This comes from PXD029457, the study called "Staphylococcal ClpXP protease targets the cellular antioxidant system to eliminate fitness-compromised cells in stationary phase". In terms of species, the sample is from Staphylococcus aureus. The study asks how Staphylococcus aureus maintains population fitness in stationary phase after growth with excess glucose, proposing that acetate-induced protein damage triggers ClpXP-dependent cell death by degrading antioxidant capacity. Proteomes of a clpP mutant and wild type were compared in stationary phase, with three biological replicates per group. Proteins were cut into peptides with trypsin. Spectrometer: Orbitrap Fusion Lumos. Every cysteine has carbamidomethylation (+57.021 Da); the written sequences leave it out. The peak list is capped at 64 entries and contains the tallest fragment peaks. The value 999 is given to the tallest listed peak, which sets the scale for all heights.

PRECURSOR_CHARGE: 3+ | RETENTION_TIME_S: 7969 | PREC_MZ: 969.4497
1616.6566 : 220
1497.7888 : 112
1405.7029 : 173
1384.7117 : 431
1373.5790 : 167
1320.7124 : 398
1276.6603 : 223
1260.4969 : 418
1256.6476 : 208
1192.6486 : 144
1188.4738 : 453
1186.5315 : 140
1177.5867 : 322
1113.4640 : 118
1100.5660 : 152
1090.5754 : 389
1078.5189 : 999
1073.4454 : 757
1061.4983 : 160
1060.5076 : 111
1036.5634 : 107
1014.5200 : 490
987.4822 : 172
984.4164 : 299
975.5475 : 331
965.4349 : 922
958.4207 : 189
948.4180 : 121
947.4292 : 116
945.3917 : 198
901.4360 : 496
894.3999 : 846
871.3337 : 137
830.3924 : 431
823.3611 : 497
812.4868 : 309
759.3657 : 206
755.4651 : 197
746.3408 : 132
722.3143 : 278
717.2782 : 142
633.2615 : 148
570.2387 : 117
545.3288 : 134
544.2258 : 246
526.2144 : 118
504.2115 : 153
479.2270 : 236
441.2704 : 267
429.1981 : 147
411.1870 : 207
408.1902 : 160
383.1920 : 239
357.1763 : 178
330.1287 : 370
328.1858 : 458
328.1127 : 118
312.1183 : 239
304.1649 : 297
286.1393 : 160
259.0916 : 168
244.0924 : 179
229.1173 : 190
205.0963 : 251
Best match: EEAVDPDDIEM[Oxidation]LQDLVLAATNEAM[Oxidation]NK (secure, 99%)
Mods: oxidation on M11 and oxidation on M24; Calculated mass: 2905.3209 Da; Precursor mass error: +2.2 ppm; Backbone bonds with an ion: 19 of 25; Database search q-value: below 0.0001; Source protein: Nucleoid-associated protein SAV0479 (SAV0479, P67262); Position in protein: 59-84
Peak labels: internal DI (229.1173) | internal QD (244.0924) | b2 (259.0916) | internal AVD (286.1393) | b3-18 (312.1183) | internal DPD (328.1127) | internal DLV (328.1858) | b3 (330.1287) | internal LQD (357.1763) | internal AVDP (383.1920) | y3 (408.1902) | b4-18 (411.1870) | b4 (429.1981) | internal DLVL (441.2704) | y4 (479.2270) | internal M[Oxidation]LQD (504.2115) | b5-18 (526.2144) | b5 (544.2258) | internal PDDIE (570.2387) | internal PDDIEM[Oxidation] (717.2782) | y6 (722.3143) | y7-64 (759.3657) | y7 (823.3611) | b8 (871.3337) | y8 (894.3999) | y9-64 (901.4360) | y9-18 (947.4292) | y9-17 (948.4180) | y9 (965.4349) | b9 (984.4164) | y10-64 (1014.5200) | y10-18 (1060.5076) | y10-17 (1061.4983) | y10 (1078.5189) | b10 (1113.4640) | y11 (1177.5867) | b11 (1260.4969) | b12 (1373.5790) | y13 (1405.7029) | b14 (1616.6566)